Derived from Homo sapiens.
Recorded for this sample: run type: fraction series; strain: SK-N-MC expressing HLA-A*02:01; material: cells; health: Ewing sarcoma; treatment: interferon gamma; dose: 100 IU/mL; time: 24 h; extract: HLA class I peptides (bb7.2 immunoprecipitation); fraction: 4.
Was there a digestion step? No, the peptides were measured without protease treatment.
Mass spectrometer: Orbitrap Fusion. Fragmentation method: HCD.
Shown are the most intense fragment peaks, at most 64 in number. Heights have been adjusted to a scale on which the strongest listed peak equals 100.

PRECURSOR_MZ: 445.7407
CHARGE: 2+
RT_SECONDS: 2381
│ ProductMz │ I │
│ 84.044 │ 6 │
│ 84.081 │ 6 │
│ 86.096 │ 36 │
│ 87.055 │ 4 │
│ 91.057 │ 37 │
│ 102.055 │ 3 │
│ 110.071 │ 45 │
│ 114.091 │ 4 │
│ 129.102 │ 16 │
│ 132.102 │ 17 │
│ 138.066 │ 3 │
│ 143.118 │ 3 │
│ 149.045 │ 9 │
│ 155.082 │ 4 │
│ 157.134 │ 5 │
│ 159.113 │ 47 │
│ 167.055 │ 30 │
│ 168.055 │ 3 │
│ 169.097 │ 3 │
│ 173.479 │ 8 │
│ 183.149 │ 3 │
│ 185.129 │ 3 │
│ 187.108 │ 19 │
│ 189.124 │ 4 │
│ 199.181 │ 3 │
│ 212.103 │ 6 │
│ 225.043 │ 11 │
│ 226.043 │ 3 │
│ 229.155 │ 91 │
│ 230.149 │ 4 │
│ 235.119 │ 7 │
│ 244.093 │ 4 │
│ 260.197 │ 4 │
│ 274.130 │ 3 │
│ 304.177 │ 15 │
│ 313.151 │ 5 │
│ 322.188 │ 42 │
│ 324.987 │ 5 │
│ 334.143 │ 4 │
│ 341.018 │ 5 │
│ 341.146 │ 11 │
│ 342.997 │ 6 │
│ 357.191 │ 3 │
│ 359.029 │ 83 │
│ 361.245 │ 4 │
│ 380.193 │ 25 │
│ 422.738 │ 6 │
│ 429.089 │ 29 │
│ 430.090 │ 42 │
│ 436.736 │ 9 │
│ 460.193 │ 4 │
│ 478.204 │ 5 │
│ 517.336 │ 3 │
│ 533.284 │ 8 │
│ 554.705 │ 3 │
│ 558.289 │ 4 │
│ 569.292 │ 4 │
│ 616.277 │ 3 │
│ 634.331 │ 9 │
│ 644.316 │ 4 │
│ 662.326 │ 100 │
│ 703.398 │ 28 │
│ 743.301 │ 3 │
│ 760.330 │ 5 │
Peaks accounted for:
| m/z | ion |
|---|---|
| 84.044 | E-18 immonium |
| 86.096 | L/I immonium |
| 102.055 | E immonium |
| 110.071 | H immonium |
| 114.091 | y1-18 |
| 132.102 | y1 |
| 155.082 | internal PG |
| 157.134 | a2 |
| 185.129 | b2 |
| 212.103 | internal PGG |
| 229.155 | y2 |
| 235.119 | internal HP |
| 244.093 | internal GGE |
| 304.177 | b3-18 |
| 322.188 | b3 |
| 341.146 | internal PGGE |
| 380.193 | b8^2+ |
| 436.736 | parent-18^2+ |
| 533.284 | b6 |
| 569.292 | y6 |
| 634.331 | a7 |
| 644.316 | b7-18 |
| 662.326 | b7 |
Peptide call: ALHPGGEPL
Confidence: 99%
PTMs: none | Elemental formula: C40H63N11O12 | Explained intensity: 49% | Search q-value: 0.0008 | From protein: Insulin receptor substrate 2 (IRS2, Q9Y4H2) | Position in protein: 787-795